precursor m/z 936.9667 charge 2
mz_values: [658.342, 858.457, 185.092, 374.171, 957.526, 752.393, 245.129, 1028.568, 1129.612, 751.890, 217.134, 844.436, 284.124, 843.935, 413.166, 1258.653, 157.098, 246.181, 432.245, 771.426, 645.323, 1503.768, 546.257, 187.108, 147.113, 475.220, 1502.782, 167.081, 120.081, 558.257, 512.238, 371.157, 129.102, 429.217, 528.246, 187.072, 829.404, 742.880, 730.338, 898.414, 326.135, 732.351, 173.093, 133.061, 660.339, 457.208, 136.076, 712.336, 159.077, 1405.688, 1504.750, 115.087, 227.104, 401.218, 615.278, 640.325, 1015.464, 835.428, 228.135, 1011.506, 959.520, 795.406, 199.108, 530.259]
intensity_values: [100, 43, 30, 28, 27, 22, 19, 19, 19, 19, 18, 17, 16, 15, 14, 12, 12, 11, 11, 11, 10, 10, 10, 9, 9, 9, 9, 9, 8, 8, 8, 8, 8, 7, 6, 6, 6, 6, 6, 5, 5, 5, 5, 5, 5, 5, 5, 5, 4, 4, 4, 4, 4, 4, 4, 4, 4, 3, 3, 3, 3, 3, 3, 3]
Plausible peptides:
1) DAPSPFETAVSIPEGEVK, near certain
Modified residues: none | Elemental formula: C83H129N19O30 | Monoisotopic mass: 1871.9153 Da | Precursor mass error: +1.9 ppm | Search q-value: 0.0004 | Precursor neutral mass: 1871.919 Da
Annotation: [(147.11, "y1"), (246.18, "y2"), (432.25, "y4"), (658.34, "y6"), (771.43, "y7"), (858.46, "y8"), (957.53, "y9"), (1028.57, "y10"), (1129.61, "y11"), (1258.65, "y12"), (1502.78, "y14"), (751.89, "y14^2"), (795.41, "y15^2"), (843.94, "y16^2"), (187.07, "b2"), (284.12, "b3"), (371.16, "b4"), (615.28, "b6"), (129.10, "y1-18"), (640.33, "y6-18"), (742.88, "y14-18^2"), (835.43, "y16-17^2"), (159.08, "a2"), (157.10, "int(PS-28)"), (167.08, "int(PS-18)"), (173.09, "int(TA)"), (185.09, "int(PS)"), (187.11, "int(VS)"), (199.11, "int(PE-28)"), (217.13, "int(PF-28)"), (227.10, "int(PE)"), (245.13, "int(PF)"), (374.17, "int(PFE)"), (413.17, "int(PEGE)"), (429.22, "int(PSPF)"), (475.22, "int(PFET)"), (512.24, "int(PEGEV)"), (546.26, "int(PFETA)"), (558.26, "int(PSPFE)"), (645.32, "int(PFETAV)"), (120.08, "F immonium"), (752.39, "y14^2 iso1"), (844.44, "y16^2 iso1")]

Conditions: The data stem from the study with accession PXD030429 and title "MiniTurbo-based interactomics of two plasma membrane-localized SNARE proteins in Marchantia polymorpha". The sample originates from Marchantia polymorpha. Peptides were produced with trypsin as the protease. These are HCD spectra acquired on Q Exactive.